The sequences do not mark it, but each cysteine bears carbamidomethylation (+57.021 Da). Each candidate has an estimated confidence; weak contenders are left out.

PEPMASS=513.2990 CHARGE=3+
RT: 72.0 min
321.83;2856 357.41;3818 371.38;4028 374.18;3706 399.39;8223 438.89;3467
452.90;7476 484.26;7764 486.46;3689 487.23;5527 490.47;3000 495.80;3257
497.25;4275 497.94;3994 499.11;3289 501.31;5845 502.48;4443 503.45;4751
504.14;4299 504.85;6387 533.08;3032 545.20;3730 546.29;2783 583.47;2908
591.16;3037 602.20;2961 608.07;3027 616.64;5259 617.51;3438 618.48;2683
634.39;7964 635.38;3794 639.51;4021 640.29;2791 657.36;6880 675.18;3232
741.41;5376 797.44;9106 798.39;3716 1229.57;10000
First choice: TKIMAPVYFILGGK
How sure: almost certain
Modifications: none
Monoisotopic mass: 1536.8738 Da
Explained intensity: 42%
Cleavages seen: 8 of 13
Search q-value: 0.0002
Protein's organism: Mus musculus
Interpreted peaks: 321.83: b6++; 371.38: b7++; 374.18: y4; 399.39: y7++; 452.90: b8++; 487.23: y5; 497.25: y9++; 533.08: y10++; 545.20: b5; 634.39: y6; 635.38: y6 13C; 639.51: b11++; 741.41: b7; 797.44: y7; 798.39: y7 13C

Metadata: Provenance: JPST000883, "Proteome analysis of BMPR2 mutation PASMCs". The sample was prepared from Mus musculus. Conditions of this sample: material: pulmonary artery smooth muscle cells; treatment: hypoxia. Protein cleavage by trypsin. Tandem mass spectra were obtained on Orbitrap Fusion ETD. Fragment masses are of low resolution, good to about 0.5 m/z.